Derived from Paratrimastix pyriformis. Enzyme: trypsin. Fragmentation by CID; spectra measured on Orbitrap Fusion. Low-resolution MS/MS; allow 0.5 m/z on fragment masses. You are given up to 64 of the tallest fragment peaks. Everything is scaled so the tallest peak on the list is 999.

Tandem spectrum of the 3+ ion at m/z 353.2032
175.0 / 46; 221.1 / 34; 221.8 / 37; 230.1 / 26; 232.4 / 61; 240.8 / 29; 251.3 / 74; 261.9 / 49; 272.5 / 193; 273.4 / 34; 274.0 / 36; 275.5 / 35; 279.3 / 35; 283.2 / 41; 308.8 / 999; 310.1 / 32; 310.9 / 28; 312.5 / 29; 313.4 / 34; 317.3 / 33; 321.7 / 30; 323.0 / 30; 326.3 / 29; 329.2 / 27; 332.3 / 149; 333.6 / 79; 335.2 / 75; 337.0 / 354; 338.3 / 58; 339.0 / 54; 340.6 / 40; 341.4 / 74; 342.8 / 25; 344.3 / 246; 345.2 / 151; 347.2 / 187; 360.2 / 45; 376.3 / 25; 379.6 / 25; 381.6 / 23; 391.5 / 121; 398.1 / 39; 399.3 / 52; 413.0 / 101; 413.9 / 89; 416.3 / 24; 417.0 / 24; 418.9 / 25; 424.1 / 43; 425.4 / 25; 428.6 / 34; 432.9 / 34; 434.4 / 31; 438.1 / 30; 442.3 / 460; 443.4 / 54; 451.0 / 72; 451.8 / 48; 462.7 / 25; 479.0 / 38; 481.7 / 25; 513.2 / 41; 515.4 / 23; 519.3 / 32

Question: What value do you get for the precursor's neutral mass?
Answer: It comes to 1056.588 Da, via (m/z − 1.00728) × 3.

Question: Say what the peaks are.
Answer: 308.8 (b_3++ +(tmt)-DRD), 345.2 (y_3 or b_1), 442.3 (y_4 or b_6++), 347.2 (prec-H2O+++)

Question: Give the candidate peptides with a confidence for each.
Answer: (tmt)-DRDPLGR
ID confidence: 0.90
Could also be: none in contention

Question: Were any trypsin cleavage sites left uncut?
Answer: Missed cleavage count: 1; located after R2.

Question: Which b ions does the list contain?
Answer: b3.

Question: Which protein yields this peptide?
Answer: Serine/threonine-protein kinase mph1 (PAPYR_6888, A0ABQ8UEB5), residues 109 to 115.